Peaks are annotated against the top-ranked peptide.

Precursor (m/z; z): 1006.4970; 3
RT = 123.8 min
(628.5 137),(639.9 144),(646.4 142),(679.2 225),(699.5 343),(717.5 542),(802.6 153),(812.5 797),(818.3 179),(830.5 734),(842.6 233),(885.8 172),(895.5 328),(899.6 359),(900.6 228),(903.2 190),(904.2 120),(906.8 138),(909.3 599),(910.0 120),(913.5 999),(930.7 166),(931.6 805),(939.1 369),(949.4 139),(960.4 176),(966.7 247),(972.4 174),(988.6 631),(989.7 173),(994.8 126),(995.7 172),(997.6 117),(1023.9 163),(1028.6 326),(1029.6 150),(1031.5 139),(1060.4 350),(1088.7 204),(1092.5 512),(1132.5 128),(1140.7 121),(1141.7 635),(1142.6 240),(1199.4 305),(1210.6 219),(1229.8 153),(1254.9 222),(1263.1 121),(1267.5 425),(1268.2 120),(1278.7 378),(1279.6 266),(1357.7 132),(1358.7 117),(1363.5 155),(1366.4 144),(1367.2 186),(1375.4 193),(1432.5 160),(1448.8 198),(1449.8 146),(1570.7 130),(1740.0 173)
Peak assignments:
y7: 842.6
y8 +G: 899.6
y9 +E: 1028.6
y10 +L: 1141.7
y11 +H: 1278.7
y13 +GI: 1448.8
y16++ +EIV: 895.5
y18++ +AA: 966.7
y19++ +N: 1023.9
y20++ +H: 1092.5
y22++ +DV: 1199.4
y23++ +Q: 1263.1
y24+++ +E: 885.8
y25++ +A: 1363.5
y25+++: 909.3
b8: 972.4
b12: 1357.7
b16: 1740.0
b17++ +H: 939.1
b18++ +L: 995.7
b19++ +E: 1060.4
b20++ +G: 1088.7
b23++ +PFI: 1267.5
b25++ +SE: 1375.4
b26++ +N: 1432.5
b7-NH3: 818.3
b25-H2O++: 1366.4
b11-H2O or b22++: 1210.6
y8 13C: 900.6
y9 13C: 1029.6
y10 13C: 1142.6
y11 13C: 1279.6
b12 13C: 1358.7
y13 13C: 1449.8
Proposed peptide: YEAEQDVHNAAEIVGIHLEGPFISENK[+8.0142]
Confidence in the match: 99%
Chemical formula: C127[13C]6H201N33[15N]2O45; Precursor mass error: +1.1 ppm; Explained intensity: 51%; Bond coverage: 18 of 26; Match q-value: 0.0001; Protein: N-acetylglucosamine-6-phosphate deacetylase (nagA, A0A0H3K7G5); Location: 122-148; Organism: Staphylococcus aureus; Observed mass: 3016.469 Da; Order taken from the database: Y1-E2, D6-V7, I13-V14, G15-I16, P21-I23, S24-E25

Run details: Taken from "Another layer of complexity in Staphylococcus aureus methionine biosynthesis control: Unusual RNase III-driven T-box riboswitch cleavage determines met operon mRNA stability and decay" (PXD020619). Sample source (organism): Staphylococcus aureus subsp. aureus str. Newman. The digesting enzyme was trypsin. Fragment ions were generated by CID. Fragment tolerance: 0.5 m/z.